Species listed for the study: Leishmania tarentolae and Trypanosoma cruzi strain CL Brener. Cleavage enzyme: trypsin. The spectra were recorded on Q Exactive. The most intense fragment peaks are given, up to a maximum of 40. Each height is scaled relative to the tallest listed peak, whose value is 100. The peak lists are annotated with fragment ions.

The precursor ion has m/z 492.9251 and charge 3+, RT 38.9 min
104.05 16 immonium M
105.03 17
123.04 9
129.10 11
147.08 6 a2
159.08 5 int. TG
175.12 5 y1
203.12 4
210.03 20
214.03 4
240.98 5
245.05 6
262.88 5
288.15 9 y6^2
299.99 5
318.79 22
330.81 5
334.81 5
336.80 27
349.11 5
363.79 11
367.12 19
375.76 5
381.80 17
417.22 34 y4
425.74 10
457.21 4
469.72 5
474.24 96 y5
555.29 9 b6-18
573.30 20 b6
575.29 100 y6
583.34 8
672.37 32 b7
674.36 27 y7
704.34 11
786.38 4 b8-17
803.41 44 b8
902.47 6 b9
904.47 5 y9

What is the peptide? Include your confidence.
#1 SSNGKVVMVTGGANR | very strong, 99%

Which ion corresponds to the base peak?
The ion y6 gives the peak at m/z 575.29; it corresponds to the last 6 residues (TGGANR), charge 1+.

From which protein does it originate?
40S ribosomal protein S4 (Tc00.1047053509683.117, Q4D5P4, Trypanosoma cruzi), residues 172 to 186.